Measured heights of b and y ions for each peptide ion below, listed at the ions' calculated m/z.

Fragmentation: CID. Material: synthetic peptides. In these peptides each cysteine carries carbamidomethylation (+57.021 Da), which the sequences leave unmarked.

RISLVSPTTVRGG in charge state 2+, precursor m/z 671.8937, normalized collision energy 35
picco 605.867 int. 100 b11(2+)
picco 656.409 int. 55 b6
picco 1073.595 int. 33 y11
picco 569.377 int. 32 b5
picco 1186.679 int. 30 y12
picco 774.410 int. 29 y8
picco 1054.625 int. 20 b10
picco 955.557 int. 19 b9
picco 634.378 int. 18 b12(2+)
picco 873.479 int. 18 y9
picco 687.378 int. 16 y7
picco 854.509 int. 14 b8
picco 986.563 int. 10 y10
picco 470.309 int. 8 b4
picco 388.230 int. 5 y4
picco 357.224 int. 3 b3
picco 387.709 int. 3 y8(2+)
picco 489.278 int. 3 y5
picco 590.326 int. 3 y6
picco 270.192 int. 2 b2
picco 289.162 int. 2 y3
picco 328.708 int. 1 b6(2+)
picco 427.758 int. 1 b8(2+)
picco 527.816 int. 1 b10(2+)
picco 593.843 int. 1 y12(2+)

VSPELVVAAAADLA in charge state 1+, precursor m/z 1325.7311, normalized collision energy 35
picco 1236.683 int. 100 b13
picco 937.535 int. 12 b10
picco 866.498 int. 10 b9
picco 1139.631 int. 9 y12
picco 795.461 int. 5 b8
picco 1123.599 int. 4 b12
picco 625.356 int. 2 b6
picco 724.424 int. 2 b7
picco 602.314 int. 1 y7
picco 1008.572 int. 1 b11

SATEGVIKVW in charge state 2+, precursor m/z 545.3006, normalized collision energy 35
picco 885.504 int. 100 b9
picco 304.166 int. 65 y2
picco 205.097 int. 55 y1
picco 701.434 int. 44 y6
picco 466.266 int. 38 y8(2+)
picco 432.261 int. 37 y3
picco 786.436 int. 37 b8
picco 658.341 int. 31 b7
picco 644.413 int. 11 y5
picco 830.477 int. 11 y7
picco 443.256 int. 8 b9(2+)
picco 931.525 int. 8 y8
picco 389.167 int. 7 b4
picco 260.124 int. 5 b3
picco 446.188 int. 5 b5
picco 393.721 int. 4 b8(2+)
picco 501.785 int. 3 y9(2+)
picco 159.076 int. 2 b2
picco 415.742 int. 2 y7(2+)

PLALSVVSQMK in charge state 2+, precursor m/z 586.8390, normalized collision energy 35
picco 962.534 int. 100 y9
picco 778.413 int. 95 y7
picco 282.181 int. 46 b3
picco 891.497 int. 41 y8
picco 493.244 int. 38 y4
picco 592.312 int. 33 y5
picco 691.381 int. 33 y6
picco 395.265 int. 25 b4
picco 211.144 int. 19 b2
picco 680.434 int. 15 b7
picco 482.297 int. 12 b5
picco 1075.618 int. 10 y10
picco 406.212 int. 8 y3
picco 278.153 int. 5 y2
picco 1026.565 int. 5 b10
picco 389.710 int. 4 y7(2+)
picco 767.466 int. 4 b8
picco 895.525 int. 4 b9
picco 446.252 int. 1 y8(2+)
picco 538.313 int. 1 y10(2+)

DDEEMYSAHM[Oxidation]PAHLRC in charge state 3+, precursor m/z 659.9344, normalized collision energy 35
picco 745.328 int. 100 y12(2+)
picco 679.808 int. 92 y11(2+)
picco 809.850 int. 65 y13(2+)
picco 598.277 int. 44 y10(2+)
picco 874.371 int. 40 y14(2+)
picco 753.382 int. 29 y6
picco 519.242 int. 20 y8(2+)
picco 554.761 int. 19 y9(2+)
picco 489.146 int. 17 b4
picco 585.293 int. 16 y4
picco 620.187 int. 14 b5
picco 900.418 int. 12 y7
picco 231.061 int. 10 b2
picco 360.104 int. 9 b3
picco 448.234 int. 7 y3
picco 765.785 int. 7 b13(2+)
picco 783.250 int. 7 b6
picco 450.713 int. 6 y7(2+)
picco 377.195 int. 4 y6(2+)
picco 613.210 int. 3 b10(2+)
picco 293.150 int. 2 y4(2+)
picco 335.150 int. 2 y2
picco 697.255 int. 2 b12(2+)
picco 822.327 int. 2 b14(2+)
picco 870.282 int. 2 b7
picco 1078.378 int. 2 b9
picco 931.885 int. 1 y15(2+)
picco 1225.414 int. 1 b10

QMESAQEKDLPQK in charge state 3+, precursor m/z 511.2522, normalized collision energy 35
picco 572.304 int. 100 y10(2+)
picco 636.825 int. 62 y11(2+)
picco 528.788 int. 54 y9(2+)
picco 485.308 int. 35 y4
picco 372.224 int. 31 y3
picco 493.269 int. 27 y8(2+)
picco 243.158 int. 19 y4(2+)
picco 600.335 int. 15 y5
picco 364.719 int. 8 y6(2+)
picco 429.240 int. 8 y7(2+)
picco 629.293 int. 8 b11(2+)
picco 693.322 int. 8 b12(2+)
picco 675.277 int. 4 b6
picco 702.345 int. 4 y12(2+)

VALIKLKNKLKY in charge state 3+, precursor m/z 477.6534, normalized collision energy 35
picco 630.924 int. 100 y10(2+)
picco 666.442 int. 44 y11(2+)
picco 574.382 int. 19 y9(2+)
picco 517.840 int. 9 y8(2+)
picco 171.113 int. 8 b2
picco 625.440 int. 7 b11(2+)
picco 453.792 int. 4 y7(2+)
picco 284.197 int. 3 b3
picco 333.203 int. 3 y5(2+)
picco 397.281 int. 3 b4
picco 440.803 int. 3 b8(2+)
picco 665.398 int. 3 y5
picco 182.081 int. 2 y1
picco 310.176 int. 2 y2
picco 423.260 int. 2 y3
picco 504.850 int. 2 b9(2+)
picco 551.355 int. 2 y4
picco 561.392 int. 2 b10(2+)
picco 906.577 int. 2 y7
picco 383.781 int. 1 b7(2+)
picco 638.460 int. 1 b6
picco 766.555 int. 1 b7
picco 793.493 int. 1 y6

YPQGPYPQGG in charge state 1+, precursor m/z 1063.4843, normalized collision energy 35
picco 706.320 int. 100 b6
picco 931.431 int. 68 b8
picco 675.310 int. 58 y7
picco 358.172 int. 46 y4
picco 900.421 int. 44 y9
picco 803.368 int. 39 y8
picco 618.288 int. 23 y6
picco 988.452 int. 19 b9
picco 543.256 int. 15 b5
picco 521.235 int. 8 y5
picco 446.203 int. 5 b4
picco 389.182 int. 2 b3

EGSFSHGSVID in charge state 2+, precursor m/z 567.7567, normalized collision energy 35
picco 501.238 int. 100 b10(2+)
picco 888.385 int. 78 b9
picco 247.129 int. 25 y2
picco 444.696 int. 16 b9(2+)
picco 789.316 int. 9 b8
picco 1001.469 int. 9 b10
picco 714.342 int. 7 y7
picco 474.725 int. 6 y9(2+)
picco 490.251 int. 5 y5
picco 503.235 int. 5 y10(2+)
picco 346.197 int. 3 y3
picco 627.310 int. 3 y6
picco 645.263 int. 3 b6
picco 861.410 int. 3 y8
picco 274.103 int. 2 b3
picco 357.674 int. 2 y7(2+)
picco 395.162 int. 2 b8(2+)
picco 421.172 int. 2 b4
picco 431.209 int. 2 y8(2+)
picco 433.229 int. 2 y4
picco 508.204 int. 2 b5
picco 702.284 int. 2 b7
picco 948.442 int. 2 y9
picco 1005.464 int. 2 y10
picco 187.071 int. 1 b2

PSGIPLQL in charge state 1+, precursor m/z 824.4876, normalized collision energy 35
picco 693.393 int. 100 b7
picco 565.334 int. 28 b6
picco 470.297 int. 24 y4
picco 452.250 int. 15 b5
picco 242.114 int. 7 b3
picco 355.198 int. 6 b4
picco 260.160 int. 4 y2
picco 373.245 int. 2 y3
picco 640.403 int. 2 y6